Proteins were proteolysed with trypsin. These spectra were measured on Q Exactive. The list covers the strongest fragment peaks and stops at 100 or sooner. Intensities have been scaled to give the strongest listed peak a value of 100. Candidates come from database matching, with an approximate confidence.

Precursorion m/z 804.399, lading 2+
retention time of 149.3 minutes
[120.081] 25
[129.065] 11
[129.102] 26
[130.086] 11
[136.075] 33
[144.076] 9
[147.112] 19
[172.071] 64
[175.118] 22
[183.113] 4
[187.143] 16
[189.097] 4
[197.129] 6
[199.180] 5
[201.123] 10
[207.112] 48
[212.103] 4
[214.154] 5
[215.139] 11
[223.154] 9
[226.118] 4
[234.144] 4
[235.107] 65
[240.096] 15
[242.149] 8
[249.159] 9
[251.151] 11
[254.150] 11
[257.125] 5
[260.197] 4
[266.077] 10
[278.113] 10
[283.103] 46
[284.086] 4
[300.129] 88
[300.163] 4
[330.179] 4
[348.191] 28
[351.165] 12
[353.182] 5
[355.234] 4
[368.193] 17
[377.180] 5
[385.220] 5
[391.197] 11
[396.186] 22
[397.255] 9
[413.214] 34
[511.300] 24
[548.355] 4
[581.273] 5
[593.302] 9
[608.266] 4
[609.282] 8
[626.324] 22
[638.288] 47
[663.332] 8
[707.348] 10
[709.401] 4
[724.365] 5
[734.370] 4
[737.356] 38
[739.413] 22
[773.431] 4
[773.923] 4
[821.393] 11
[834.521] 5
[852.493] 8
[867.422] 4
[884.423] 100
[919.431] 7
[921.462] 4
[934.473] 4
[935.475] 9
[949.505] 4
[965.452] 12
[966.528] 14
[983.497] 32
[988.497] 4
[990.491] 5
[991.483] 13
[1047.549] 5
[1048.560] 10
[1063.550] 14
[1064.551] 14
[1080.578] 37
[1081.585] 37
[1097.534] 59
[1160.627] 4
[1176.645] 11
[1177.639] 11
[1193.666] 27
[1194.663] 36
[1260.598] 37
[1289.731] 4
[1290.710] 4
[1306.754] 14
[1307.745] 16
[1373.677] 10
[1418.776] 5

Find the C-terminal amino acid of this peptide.
Residue: arginine (R).

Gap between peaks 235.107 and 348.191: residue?
The spacing comes out at 113.084. That corresponds to leucine or isoleucine (L/I), residue mass 113.084.

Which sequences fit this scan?
SFLYNVFVGNYER
Match confidence: 99%

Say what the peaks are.
884.423 = y7, 235.107 = b2, 1097.534 = y9, 207.112 = a2, 638.288 = y5, 737.356 = y6, 1260.598 = y10, 136.075 = imm. Y, 983.497 = y8, 348.191 = b3, 120.081 = imm. F, 175.118 = y1, 391.197 = int(LYN), 1373.677 = y11, 377.180 = int(YNV), 724.365 = b6, 608.266 = b5-NH3, 330.179 = b3-H2O

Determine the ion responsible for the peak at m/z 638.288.
The peak at m/z 638.288 comes from y5, that is, the last 5 residues (GNYER), charge 1+.